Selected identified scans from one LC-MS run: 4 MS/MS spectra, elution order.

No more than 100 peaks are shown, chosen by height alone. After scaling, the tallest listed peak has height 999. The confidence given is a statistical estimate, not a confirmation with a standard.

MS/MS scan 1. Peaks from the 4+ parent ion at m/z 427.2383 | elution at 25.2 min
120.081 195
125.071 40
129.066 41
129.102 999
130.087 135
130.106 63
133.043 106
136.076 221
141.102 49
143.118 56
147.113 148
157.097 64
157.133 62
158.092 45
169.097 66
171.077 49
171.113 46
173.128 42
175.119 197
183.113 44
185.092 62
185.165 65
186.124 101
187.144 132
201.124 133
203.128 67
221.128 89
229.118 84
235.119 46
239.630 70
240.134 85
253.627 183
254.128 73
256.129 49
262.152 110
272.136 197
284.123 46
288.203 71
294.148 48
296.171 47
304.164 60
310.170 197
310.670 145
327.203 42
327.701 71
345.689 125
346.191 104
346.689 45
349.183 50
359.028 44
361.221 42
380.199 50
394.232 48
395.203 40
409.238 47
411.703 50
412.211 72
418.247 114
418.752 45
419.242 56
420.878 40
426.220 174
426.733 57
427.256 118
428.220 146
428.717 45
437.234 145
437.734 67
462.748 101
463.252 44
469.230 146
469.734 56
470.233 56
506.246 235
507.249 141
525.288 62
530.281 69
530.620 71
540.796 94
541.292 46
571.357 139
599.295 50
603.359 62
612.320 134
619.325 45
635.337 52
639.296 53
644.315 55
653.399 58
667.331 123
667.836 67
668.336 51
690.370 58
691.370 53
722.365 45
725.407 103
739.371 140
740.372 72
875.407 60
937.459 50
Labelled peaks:
175.12: y1
262.15: y2
361.22: y3
418.25: y4
739.37: y7
462.75: y9²⁺
540.80: y11²⁺
158.09: y1-NH3
136.08: imm Y
463.25: y9²⁺ 13C
740.37: y7 13C
First choice: KLPASEGVGKGTYGVSR
Est. probability: 90%
Close rivals: nothing close

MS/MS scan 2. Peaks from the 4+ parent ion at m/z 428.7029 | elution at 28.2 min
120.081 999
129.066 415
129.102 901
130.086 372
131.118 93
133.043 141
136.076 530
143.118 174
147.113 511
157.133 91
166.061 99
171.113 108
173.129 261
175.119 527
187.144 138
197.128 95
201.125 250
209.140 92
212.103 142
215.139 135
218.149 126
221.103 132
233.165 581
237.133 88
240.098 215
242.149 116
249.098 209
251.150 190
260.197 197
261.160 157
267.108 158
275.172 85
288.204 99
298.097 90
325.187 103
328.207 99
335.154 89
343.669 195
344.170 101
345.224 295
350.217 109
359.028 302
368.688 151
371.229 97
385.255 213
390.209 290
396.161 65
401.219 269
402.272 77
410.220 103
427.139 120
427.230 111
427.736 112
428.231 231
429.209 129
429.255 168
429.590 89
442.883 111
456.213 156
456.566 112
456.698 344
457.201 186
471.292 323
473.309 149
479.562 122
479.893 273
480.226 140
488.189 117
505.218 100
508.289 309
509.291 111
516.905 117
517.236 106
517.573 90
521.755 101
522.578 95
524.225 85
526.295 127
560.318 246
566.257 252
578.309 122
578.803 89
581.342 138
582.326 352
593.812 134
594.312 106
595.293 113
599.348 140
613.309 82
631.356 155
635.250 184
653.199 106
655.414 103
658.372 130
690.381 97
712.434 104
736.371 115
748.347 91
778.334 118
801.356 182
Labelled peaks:
147.11: y1
260.20: y2
526.30: y4
343.67: y5²⁺
801.36: y6
521.76: y8²⁺
595.29: y9²⁺
442.88: y10³⁺
456.21: b7²⁺
129.10: y1-H2O
130.09: y1-NH3
371.23: y3-H2O
508.29: y4-H2O
335.15: y5-NH3²⁺
456.70: y7-NH3²⁺
240.10: b2-H2O
505.22: b4-H2O
427.14: int C(+57.02)HE
120.08: imm F
133.04: imm C(cam)
344.17: y5²⁺ 13C
457.20: y7-NH3²⁺ 13C
509.29: y4-H2O 13C
First choice: EQQHFLQDC(+57.02)HELK
Est. probability: 99%
Close rivals: nothing close

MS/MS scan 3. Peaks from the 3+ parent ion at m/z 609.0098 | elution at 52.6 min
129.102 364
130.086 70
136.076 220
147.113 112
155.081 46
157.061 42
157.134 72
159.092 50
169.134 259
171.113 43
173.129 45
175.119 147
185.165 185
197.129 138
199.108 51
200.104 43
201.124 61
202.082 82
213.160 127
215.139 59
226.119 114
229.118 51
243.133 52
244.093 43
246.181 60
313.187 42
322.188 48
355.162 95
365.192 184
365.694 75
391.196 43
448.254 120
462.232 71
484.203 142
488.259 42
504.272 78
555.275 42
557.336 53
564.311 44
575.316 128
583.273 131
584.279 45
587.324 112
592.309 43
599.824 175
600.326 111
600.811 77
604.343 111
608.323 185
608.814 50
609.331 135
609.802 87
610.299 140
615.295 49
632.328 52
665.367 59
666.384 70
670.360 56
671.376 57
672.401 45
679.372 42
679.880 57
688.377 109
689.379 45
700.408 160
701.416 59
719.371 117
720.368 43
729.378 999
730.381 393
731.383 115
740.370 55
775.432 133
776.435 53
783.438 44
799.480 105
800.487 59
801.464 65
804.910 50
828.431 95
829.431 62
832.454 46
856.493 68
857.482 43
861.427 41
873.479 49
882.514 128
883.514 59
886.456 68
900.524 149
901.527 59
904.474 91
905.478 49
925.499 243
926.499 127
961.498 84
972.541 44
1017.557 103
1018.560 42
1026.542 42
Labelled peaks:
147.11: y1
246.18: y2
504.27: y4
632.33: y5
729.38: y6
365.19: y6²⁺
925.50: y8
1026.54: y9
213.16: b2
587.32: b5
700.41: b6
799.48: b7
900.52: b8
129.10: y1-H2O
130.09: y1-NH3
615.30: y5-NH3
882.51: b8-H2O
185.17: a2
355.16: int PQE
484.20: int PQEE
583.27: int PQEEV
365.69: y6²⁺ 13C
584.28: int PQEEV 13C
701.42: b6 13C
730.38: y6 13C
731.38: y6 13C2
800.49: b7 13C
883.51: b8-H2O 13C
901.53: b8 13C
926.50: y8 13C
First choice: VLMKDIVTPVPQEEVK
Est. probability: 99%
Close rivals: nothing close
Further peaks fit a co-eluting peptide: NSEELYKEIDGVATTR, 3+, precursor 608.97. Ions: y1 175.12, b2 202.08, y4 448.25, y6 604.34, y7 719.37, y8 832.45, y9 961.50

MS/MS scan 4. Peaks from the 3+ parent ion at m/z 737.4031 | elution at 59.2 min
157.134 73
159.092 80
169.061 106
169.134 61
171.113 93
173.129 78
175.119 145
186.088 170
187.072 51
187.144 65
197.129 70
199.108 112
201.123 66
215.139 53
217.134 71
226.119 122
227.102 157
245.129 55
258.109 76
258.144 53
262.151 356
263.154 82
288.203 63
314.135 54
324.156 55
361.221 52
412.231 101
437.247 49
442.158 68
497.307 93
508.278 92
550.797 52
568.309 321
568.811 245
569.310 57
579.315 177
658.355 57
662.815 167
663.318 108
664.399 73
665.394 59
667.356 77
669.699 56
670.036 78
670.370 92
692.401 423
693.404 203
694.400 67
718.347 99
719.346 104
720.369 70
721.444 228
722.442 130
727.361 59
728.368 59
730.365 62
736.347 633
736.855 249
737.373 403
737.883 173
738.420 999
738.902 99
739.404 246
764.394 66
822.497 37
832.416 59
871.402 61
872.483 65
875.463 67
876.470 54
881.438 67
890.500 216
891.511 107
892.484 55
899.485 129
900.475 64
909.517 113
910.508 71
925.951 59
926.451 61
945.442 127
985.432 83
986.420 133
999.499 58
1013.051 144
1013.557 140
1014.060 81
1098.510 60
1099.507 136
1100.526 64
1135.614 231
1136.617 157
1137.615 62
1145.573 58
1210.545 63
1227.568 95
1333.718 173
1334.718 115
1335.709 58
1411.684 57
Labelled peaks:
412.23: y3
721.44: y6
361.22: y6²⁺
909.52: y8
1135.61: y10
568.31: y10²⁺
1333.72: y12
667.36: y12²⁺
1013.05: y19²⁺
186.09: b2
764.39: b8
258.14: y2-NH3
892.48: y8-NH3
658.36: y12-H2O²⁺
169.06: b2-NH3
314.14: int PES
324.16: int PPE
508.28: int PPELA
579.32: int PPELAA
568.81: y10²⁺ 13C
569.31: y10²⁺ 13C2
722.44: y6 13C
1013.56: y19²⁺ 13C
1014.06: y19²⁺ 13C2
1136.62: y10 13C
1137.62: y10 13C2
1334.72: y12 13C
First choice: GQPPELAALPTPESTPVLHQK
Est. probability: 99%
Close rivals: nothing close

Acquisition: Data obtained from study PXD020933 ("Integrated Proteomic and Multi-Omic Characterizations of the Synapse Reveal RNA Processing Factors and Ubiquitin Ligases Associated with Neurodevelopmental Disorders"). Species in the dataset: Homo sapiens and Mus musculus. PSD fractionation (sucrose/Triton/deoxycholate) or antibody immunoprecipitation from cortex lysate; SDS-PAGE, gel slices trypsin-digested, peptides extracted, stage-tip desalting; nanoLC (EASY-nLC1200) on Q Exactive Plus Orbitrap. The sample: strain: hiPSC-derived induced neurons; material: induced neurons; time: 3 weeks; extract: postsynaptic density fraction. Enzyme used for proteolysis: trypsin. These are HCD spectra.